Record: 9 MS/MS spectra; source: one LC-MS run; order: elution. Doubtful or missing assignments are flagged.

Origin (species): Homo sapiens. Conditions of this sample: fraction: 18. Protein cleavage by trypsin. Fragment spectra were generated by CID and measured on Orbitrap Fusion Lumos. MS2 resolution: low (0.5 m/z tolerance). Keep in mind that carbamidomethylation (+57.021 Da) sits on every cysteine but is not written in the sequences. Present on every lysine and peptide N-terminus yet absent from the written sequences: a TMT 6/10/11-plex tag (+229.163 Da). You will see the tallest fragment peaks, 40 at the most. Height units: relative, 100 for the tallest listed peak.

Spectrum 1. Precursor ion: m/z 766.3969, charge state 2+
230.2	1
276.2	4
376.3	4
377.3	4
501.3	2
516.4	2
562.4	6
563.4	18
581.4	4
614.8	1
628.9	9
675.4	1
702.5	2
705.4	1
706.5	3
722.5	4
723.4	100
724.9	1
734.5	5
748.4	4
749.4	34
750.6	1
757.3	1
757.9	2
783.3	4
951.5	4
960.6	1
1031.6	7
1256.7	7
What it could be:
- TLHPAPNAPQPC (prob. 0.85)
- anything else (prob. 0.15)
Mods: only the fixed ones
Molecular formula: C64[13C]4H107N18[15N]O19S
Explained intensity: 40%
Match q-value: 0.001
Species: Homo sapiens
Measured neutral mass: 1530.779 Da
What each peak is: 276.2 is y2; 501.3 is y4; 783.3 is y7; 951.5 is y9; 581.4 is b3; 749.4 is b5; 960.6 is b7; 1031.6 is b8; 1256.7 is b10; 628.9 is b10²⁺; 563.4 is b3-H2O; 750.6 is b5 iso1

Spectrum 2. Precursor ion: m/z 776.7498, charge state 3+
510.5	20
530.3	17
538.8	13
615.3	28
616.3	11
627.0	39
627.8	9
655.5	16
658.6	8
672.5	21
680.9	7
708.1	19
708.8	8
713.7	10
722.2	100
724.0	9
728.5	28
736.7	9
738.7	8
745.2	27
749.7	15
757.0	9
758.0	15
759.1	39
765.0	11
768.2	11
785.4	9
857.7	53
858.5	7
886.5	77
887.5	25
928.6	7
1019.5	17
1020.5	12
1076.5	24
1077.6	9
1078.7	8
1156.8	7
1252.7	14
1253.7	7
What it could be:
- GAAGEP(+15.99)GPHGPP(+15.99)GVP(+15.99)GSVGPK (prob. 0.70)
- anything else (prob. 0.30)
Measured neutral mass: 2327.228 Da
What each peak is: 530.3 is y3; 886.5 is y7; 1252.7 is y11; 627.0 is y11²⁺; 655.5 is y12²⁺; 724.0 is y13²⁺; 857.7 is y16²⁺; 615.3 is b5; 785.4 is b7; 1019.5 is b9; 510.5 is b9²⁺; 1076.5 is b10; 538.8 is b10²⁺; 672.5 is b13²⁺; 722.2 is b14²⁺; 928.6 is b19²⁺; 616.3 is b5 iso1; 887.5 is y7 iso1; 1020.5 is b9 iso1; 1077.6 is b10 iso1; 1253.7 is y11 iso1

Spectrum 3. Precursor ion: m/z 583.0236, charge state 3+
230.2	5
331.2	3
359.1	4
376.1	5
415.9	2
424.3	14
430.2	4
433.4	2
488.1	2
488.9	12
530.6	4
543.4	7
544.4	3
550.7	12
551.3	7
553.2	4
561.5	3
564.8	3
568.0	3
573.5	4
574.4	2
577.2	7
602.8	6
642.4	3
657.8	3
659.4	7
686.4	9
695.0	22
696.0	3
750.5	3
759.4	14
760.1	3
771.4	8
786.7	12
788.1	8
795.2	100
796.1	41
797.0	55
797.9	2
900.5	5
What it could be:
- EAIVEENKK (prob. 0.99)
Mods: only the fixed ones
Molecular formula: C69[13C]12H138N15[15N]3O23
Explained intensity: 24%
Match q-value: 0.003
Species: Homo sapiens
Measured neutral mass: 1746.049 Da
What each peak is: 424.3 is y3²⁺; 488.9 is y4²⁺; 602.8 is y6²⁺; 659.4 is y7²⁺; 695.0 is y8²⁺; 359.1 is b1; 430.2 is b2; 543.4 is b3; 642.4 is b4; 771.4 is b5; 900.5 is b6; 331.2 is a1; 544.4 is b3 iso1

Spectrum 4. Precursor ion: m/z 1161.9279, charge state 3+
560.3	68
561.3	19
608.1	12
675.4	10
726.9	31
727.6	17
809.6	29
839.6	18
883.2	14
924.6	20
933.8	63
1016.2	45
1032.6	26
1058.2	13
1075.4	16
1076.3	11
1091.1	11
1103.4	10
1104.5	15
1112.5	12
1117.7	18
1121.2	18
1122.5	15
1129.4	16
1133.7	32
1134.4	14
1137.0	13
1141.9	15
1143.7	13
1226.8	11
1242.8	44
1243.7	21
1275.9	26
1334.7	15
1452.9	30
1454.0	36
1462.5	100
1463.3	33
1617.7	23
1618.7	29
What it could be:
- EQSTKPIPLPQSTPGEGDNDEEDPSK selected as M+1 (prob. 0.95)
Mods: only the fixed ones
Molecular formula: C140[13C]12H243N34[15N]3O55
Explained intensity: 69%
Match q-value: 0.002
Species: Homo sapiens
Measured neutral mass: 3482.762 Da (M+1 peak)
What each peak is: 560.3 is y3; 1334.7 is y10; 1617.7 is y13; 809.6 is y13²⁺; 1016.2 is y17²⁺; 1121.2 is y19²⁺; 1032.6 is b5; 1242.8 is b7; 1452.9 is b9; 726.9 is b9²⁺; 839.6 is b11²⁺; 883.2 is b12²⁺; 933.8 is b13²⁺; 1075.4 is b16²⁺; 1103.4 is b17²⁺; 1275.9 is b20²⁺; 1462.5 is b23²⁺; 924.6 is b13-H2O²⁺; 675.4 is y4 or b4; 561.3 is y3 iso1; 1243.7 is b7 iso1; 1618.7 is y13 iso1

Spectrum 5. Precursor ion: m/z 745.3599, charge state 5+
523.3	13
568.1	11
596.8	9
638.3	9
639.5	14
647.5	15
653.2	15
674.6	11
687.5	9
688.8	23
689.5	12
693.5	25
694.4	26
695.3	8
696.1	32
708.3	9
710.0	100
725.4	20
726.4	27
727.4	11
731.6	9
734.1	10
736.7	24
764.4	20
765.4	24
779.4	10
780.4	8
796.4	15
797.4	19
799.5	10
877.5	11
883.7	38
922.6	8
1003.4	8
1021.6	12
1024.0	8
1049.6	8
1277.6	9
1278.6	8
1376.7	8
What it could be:
- FSFSQRSRDESASETSTPSEHSAAPSPQVEVR (prob. 0.20)
- HMASQHHP(+15.99)GTPAPLYPCHYCSYQSRHK selected as M+1 (prob. 0.05)
- anything else (prob. 0.75)
Measured neutral mass: 3721.763 Da
What each peak is (first sequence): 1277.6 is y12; 639.5 is y12²⁺; 922.6 is b14²⁺; 797.4 is y7-NH3; 1278.6 is y12 iso1

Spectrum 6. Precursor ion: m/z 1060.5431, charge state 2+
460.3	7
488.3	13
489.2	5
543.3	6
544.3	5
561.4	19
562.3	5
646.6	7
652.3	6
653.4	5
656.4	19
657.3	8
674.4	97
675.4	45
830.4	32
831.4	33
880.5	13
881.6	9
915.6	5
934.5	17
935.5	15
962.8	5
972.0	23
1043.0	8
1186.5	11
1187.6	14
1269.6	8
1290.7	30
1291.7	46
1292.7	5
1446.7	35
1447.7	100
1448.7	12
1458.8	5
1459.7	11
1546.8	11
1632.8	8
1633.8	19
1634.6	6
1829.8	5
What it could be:
- VMTIPYQPMPASSPVIC (prob. 0.90)
Mods: only the fixed ones
Molecular formula: C92[13C]4H155N20[15N]O26S3
Explained intensity: 50%
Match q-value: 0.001
Species: Homo sapiens
Measured neutral mass: 2119.072 Da
What each peak is: 488.3 is y4; 830.4 is y8; 1186.5 is y11; 1446.7 is y13; 460.3 is b2; 561.4 is b3; 674.4 is b4; 934.5 is b6; 1290.7 is b9; 1458.8 is b11; 1632.8 is b13; 543.3 is b3-H2O; 656.4 is b4-H2O; 646.6 is a4; 489.2 is y4 iso1; 562.3 is b3 iso1; 657.3 is b4-H2O iso1; 675.4 is b4 iso1

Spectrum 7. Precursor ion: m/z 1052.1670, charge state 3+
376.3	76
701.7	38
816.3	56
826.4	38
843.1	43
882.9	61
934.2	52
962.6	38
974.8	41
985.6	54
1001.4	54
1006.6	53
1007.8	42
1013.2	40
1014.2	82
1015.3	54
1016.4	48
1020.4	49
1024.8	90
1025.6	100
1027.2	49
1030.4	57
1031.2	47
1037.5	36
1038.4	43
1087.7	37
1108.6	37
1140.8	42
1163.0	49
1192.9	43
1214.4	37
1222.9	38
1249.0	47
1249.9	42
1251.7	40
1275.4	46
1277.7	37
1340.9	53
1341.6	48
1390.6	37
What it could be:
- ACSPCSSQSSSSGICTDFW(+3.99)DLLVK (prob. 0.40)
- anything else (prob. 0.60)
Measured neutral mass: 3153.479 Da
What each peak is: 376.3 is y1; 701.7 is y4; 816.3 is y5; 1006.6 is y6; 1024.8 is y16²⁺; 1001.4 is b17²⁺; 1340.9 is b22²⁺; 1390.6 is b23²⁺; 1007.8 is y6 iso1

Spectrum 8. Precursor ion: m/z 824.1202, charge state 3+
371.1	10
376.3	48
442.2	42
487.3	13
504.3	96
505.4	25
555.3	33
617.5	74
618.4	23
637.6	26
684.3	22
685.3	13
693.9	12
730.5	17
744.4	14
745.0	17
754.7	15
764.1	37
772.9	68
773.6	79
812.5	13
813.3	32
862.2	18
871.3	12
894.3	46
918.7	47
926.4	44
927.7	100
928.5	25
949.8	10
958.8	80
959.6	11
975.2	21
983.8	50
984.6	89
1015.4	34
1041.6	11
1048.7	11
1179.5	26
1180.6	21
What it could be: unknown
Measured neutral mass: 2469.339 Da

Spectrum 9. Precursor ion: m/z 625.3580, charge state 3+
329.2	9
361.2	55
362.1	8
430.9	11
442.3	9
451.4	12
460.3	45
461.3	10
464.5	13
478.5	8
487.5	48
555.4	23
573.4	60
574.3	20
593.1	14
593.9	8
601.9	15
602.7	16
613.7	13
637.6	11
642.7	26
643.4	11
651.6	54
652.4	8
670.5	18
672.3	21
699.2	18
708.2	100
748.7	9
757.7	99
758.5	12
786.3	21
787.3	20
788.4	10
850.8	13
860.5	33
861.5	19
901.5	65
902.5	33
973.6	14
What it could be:
- VLIDW(+3.99)INDVLVGER (prob. 0.90)
Mods: oxidation to kynurenine on W5
Molecular formula: C82[13C]4H141N20[15N]O25
Explained intensity: 81%
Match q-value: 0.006
Species: Homo sapiens
Measured neutral mass: 1873.052 Da
What each peak is: 361.2 is y3; 460.3 is y4; 573.4 is y5; 672.3 is y6; 901.5 is y8; 451.4 is y8²⁺; 602.7 is y10²⁺; 329.2 is b1; 442.3 is b2; 555.4 is b3; 670.5 is b4; 860.5 is b5; 430.9 is b5²⁺; 973.6 is b6; 487.5 is b6²⁺; 601.9 is b8²⁺; 651.6 is b9²⁺; 708.2 is b10²⁺; 757.7 is b11²⁺; 786.3 is b12²⁺; 362.1 is y3 iso1; 461.3 is y4 iso1; 574.3 is y5 iso1; 861.5 is b5 iso1; 902.5 is y8 iso1